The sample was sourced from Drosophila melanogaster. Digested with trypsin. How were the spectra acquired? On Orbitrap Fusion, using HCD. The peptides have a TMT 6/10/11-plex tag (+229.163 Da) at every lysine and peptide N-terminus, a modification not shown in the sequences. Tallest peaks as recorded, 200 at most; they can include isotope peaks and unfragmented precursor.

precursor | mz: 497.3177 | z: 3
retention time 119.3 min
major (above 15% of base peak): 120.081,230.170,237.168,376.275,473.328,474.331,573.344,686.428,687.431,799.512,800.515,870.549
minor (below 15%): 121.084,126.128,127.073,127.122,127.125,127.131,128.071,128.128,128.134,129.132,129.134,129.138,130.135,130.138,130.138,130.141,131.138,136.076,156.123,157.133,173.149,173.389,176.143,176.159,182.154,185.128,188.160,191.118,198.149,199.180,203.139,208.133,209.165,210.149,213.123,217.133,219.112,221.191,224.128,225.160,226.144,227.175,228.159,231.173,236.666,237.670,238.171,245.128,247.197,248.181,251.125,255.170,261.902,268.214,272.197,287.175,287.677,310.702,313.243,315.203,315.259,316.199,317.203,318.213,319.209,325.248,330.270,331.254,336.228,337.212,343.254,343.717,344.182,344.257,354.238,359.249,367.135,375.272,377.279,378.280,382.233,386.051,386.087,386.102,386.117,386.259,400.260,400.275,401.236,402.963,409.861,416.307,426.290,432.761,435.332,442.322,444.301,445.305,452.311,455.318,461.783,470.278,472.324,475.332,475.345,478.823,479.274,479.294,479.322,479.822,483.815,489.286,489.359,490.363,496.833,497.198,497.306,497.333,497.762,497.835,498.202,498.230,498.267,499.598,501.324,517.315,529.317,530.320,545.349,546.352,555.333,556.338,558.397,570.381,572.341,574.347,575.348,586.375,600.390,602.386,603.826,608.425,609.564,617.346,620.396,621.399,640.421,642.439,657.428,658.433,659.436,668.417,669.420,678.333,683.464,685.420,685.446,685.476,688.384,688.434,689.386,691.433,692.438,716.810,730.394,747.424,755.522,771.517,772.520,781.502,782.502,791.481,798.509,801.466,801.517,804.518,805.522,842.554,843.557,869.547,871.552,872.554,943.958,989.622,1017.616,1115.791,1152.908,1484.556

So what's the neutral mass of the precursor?
Neutral mass: 1488.931 Da; formula: (m/z − 1.00728) × 3.

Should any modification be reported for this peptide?
None to report.

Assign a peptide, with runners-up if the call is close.
LTEILAFPK
Match confidence: 99%

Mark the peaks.
120.08 [imm F], 121.08 [imm F iso1], 126.13 [tag reporter], 127.12 [tag reporter], 127.13 [tag reporter], 127.13 [tag reporter], 128.13 [tag reporter], 128.13 [tag reporter], 129.13 [tag reporter], 129.13 [tag reporter], 129.14 [tag reporter], 130.14 [tag reporter], 130.14 [tag reporter], 130.14 [tag reporter], 130.14 [tag reporter], 131.14 [tag reporter], 157.13 [int(LA-CO)], 185.13 [int(LA)], 191.12 [int(AF-CO)], 199.18 [int(IL-CO)], 217.13 [int(FP-CO)], 219.11 [int(AF)], 227.18 [int(IL)], 230.17 [cleaved tag], 231.17 [cleaved tag iso1], 237.17 [y2(2+)], 237.67 [y2(2+) iso1], 238.17 [y2(2+) iso2], 245.13 [int(FP)], 310.70 [y3(2+)], 315.26 [a1], 343.25 [b1], 344.18 [int(TEI)], 344.26 [b1 iso1], 359.25 [y1-NH3], 376.28 [y1], 377.28 [y1 iso1], 378.28 [y1 iso2], 416.31 [a2], 426.29 [b2-H2O], 444.30 [b2], 445.31 [b2 iso1], 455.32 [y2-H2O], 473.33 [y2], 474.33 [y2 iso1], 475.33 [y2 iso2], 545.35 [a3], 546.35 [a3 iso1], 555.33 [b3-H2O], 556.34 [b3-H2O iso1], 573.34 [b3], 574.35 [b3 iso1], 575.35 [b3 iso2], 602.39 [y3-H2O], 620.40 [y3], 621.40 [y3 iso1], 658.43 [a4], 659.44 [a4 iso1], 668.42 [b4-H2O], 669.42 [b4-H2O iso1], 686.43 [b4], 687.43 [b4 iso1], 688.43 [b4 iso2], 691.43 [y4], 692.44 [y4 iso1], 771.52 [a5], 772.52 [a5 iso1], 781.50 [b5-H2O], 782.50 [b5-H2O iso1], 799.51 [b5], 800.52 [b5 iso1], 801.52 [b5 iso2], 804.52 [y5], 805.52 [y5 iso1], 842.55 [a6], 843.56 [a6 iso1], 870.55 [b6], 871.55 [b6 iso1], 872.55 [b6 iso2], 989.62 [a7], 1017.62 [b7]

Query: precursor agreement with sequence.
A theoretical m/z of 497.3180 puts the error at -0.6 ppm.